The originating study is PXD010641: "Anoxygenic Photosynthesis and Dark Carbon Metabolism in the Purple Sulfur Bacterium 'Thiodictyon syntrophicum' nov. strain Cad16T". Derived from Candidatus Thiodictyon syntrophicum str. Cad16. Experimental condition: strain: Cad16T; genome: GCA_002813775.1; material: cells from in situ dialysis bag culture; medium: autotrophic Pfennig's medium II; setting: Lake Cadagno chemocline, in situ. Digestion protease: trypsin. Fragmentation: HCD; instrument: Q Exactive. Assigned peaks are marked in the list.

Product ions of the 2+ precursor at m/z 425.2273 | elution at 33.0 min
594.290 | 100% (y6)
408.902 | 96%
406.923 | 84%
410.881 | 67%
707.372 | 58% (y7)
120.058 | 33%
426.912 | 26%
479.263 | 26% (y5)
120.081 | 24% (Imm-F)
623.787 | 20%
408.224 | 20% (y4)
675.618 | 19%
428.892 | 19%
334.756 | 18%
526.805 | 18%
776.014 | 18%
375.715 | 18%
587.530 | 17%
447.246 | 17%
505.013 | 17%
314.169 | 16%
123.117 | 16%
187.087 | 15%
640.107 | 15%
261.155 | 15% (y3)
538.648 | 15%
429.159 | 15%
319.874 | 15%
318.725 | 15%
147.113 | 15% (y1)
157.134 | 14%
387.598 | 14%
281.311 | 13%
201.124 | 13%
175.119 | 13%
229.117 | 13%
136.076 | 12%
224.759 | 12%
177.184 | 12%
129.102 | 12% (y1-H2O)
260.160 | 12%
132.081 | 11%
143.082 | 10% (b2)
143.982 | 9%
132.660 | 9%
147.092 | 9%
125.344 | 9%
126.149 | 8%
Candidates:
  AAIDAFGGK, 99%
Modified residues: none
Molecular formula: C38H60N10O12
Precursor error: +1.0 ppm
Share of listed intensity explained: 26%
Protein match: Ribulose 1,5-bisphosphate carboxylase (THSYN_31160, A0A2K8UIM4)
Position in protein: 428-436
Taxon: Candidatus Thiodictyon